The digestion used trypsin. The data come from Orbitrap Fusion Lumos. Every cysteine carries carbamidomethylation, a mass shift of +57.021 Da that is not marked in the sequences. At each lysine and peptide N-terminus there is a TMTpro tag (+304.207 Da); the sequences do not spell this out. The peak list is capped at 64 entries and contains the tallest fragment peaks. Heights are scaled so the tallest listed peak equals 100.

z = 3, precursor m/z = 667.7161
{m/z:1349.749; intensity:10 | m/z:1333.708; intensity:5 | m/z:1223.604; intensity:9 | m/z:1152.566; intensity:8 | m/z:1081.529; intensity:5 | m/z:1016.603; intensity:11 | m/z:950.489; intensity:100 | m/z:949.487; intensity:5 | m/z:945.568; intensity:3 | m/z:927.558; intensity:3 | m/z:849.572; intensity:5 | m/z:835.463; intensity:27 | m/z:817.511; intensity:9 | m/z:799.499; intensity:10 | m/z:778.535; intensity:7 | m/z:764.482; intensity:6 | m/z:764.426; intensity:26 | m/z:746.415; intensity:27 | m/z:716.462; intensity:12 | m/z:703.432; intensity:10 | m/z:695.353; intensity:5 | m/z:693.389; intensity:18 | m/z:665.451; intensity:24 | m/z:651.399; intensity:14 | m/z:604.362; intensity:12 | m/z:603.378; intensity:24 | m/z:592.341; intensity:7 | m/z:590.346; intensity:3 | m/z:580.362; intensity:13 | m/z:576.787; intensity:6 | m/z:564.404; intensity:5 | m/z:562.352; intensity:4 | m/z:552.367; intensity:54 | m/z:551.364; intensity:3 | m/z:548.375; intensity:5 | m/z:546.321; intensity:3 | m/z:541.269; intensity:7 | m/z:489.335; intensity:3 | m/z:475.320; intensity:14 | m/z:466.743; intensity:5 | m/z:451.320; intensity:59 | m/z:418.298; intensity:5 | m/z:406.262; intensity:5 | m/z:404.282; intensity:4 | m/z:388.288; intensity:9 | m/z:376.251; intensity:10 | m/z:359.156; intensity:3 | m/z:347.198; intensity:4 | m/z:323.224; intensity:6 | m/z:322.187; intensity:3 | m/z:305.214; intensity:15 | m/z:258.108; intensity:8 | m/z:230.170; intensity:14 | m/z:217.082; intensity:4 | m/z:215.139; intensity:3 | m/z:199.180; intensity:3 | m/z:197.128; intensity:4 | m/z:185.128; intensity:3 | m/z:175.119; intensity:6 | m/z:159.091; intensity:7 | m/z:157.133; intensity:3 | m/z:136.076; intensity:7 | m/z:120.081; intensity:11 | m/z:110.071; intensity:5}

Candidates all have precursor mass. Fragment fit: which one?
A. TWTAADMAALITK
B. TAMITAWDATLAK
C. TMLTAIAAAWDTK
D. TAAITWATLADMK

Choice A (TWTAADMAALITK). The b and y ions that match come to 14 for A, 3 for B, 4 for C and 2 for D.

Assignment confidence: 99%
Explained peaks:
  157.133 int(AL-CO)
  159.091 Imm-W
  185.128 int(AL)
  197.128 int(IT-H2O)
  215.139 int(IT)
  258.108 int(AAD)
  305.214 cleaved tag
  359.156 int(TAAD)
  406.262 b1
  451.320 y1
  552.367 y2
  592.341 b2
  665.451 y3
  693.389 b3
  746.415 b4-H2O
  764.426 b4
  778.535 y4
  835.463 b5
  849.572 y5
  950.489 b6
  1081.529 b7
  1152.566 b8
  1223.604 b9